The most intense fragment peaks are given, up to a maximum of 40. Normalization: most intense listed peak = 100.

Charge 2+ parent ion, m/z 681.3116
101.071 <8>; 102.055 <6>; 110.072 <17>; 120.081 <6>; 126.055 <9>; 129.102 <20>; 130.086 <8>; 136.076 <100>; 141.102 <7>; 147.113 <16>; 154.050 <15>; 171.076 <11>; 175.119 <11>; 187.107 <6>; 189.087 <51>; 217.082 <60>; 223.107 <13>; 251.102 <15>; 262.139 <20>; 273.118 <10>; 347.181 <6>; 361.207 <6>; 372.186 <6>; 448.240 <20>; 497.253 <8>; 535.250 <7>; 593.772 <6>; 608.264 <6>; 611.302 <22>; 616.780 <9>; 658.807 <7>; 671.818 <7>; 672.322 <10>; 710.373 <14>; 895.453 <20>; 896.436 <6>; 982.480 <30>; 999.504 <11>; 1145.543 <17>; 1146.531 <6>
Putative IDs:
1. SEYSGQVYSVDK - 0.99
Modifications: none
Calculated mass: 1360.6147 Da
Matched intensity: 74%
Protein: DNA-directed RNA polymerase (rpoC2, G9FID0)
Observed mass: 1360.609 Da
Peaks accounted for:
147.11  y1 +K
262.14  y2 +D
361.21  y3 +V
448.24  y4 +S
611.30  y5 +Y
710.37  y6 +V
895.45  y8 +GQ
982.48  y9 +S
1145.54  y10 +Y
217.08  b2 +SE
129.10  y1-H2O
130.09  y1-NH3
189.09  a2
187.11  int(SV)
223.11  int(YS-CO)
251.10  int(YS)
273.12  int(SGQ)
372.19  int(SGQV)
101.07  imm(Q)
102.06  imm(E)
136.08  imm(Y)

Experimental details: The sample analysed here came from Phaeocystis antarctica. Digestion enzyme: trypsin. Instrument used: Q Exactive.